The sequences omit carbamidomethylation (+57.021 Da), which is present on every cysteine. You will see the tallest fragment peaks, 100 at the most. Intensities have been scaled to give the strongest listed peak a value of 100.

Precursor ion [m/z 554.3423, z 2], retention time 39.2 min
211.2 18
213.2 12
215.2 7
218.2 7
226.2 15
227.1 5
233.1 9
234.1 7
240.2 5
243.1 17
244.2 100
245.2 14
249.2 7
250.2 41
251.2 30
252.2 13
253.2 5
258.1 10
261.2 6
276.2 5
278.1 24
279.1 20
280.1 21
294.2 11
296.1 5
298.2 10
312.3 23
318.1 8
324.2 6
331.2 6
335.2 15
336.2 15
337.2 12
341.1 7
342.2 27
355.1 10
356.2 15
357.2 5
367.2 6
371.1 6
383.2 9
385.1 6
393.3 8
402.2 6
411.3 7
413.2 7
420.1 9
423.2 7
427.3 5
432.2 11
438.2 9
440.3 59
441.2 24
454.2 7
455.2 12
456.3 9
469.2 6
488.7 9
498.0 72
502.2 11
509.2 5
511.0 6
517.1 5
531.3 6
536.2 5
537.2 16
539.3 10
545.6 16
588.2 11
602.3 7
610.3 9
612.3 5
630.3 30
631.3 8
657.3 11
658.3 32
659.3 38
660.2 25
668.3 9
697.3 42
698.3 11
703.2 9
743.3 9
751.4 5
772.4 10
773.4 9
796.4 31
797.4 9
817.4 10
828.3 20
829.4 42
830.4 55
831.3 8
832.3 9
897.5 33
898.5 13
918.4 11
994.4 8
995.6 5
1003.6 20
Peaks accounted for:
- 244.2: y2+
- 440.3: y4+
- 539.3: y5+
- 610.3: y6+
- 697.3: y7+
- 796.4: y8+
- 897.5: y9+
- 994.4: y10+
- 211.2: b2+
- 312.3: b3+
- 411.3: b4+
- 668.3: b7+
- 423.2: y4-NH3+
- 294.2: b3-H2O+
- 393.3: b4-H2O+
- 383.2: a4+
- 498.0: y10++ or b5+
- 545.6: precursor-H2O++
- 441.2: y4+ M+1
- 698.3: y7+ M+1
- 797.4: y8+ M+1
- 898.5: y9+ M+1
- 995.6: y10+ M+1
Likeliest peptide: LPTVSAVPVPK (firm, 99%)
Formula: C52H90N12O14
Calculated monoisotopic mass: 1106.6699 Da
Precursor error: +0.1 ppm
Bonds covered: 8 of 10
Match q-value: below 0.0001
Protein match: UPF0340 protein YwlG (ywlG, P39157)
Residues: 92-102
Species: Bacillus subtilis
Measured neutral mass: 1106.670 Da
Residues the ladder does not order: P8-V9, P10-K11

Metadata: The biological material was derived from Bacillus subtilis subsp. subtilis NCIB 3610 = ATCC 6051 = DSM 10. Sample conditions: strain: NCIB 3610; material: pellicle biofilm cells; time: 32 h. Digest: trypsin. Fragmentation by HCD. The fragment scans are low resolution (about ±0.5 m/z).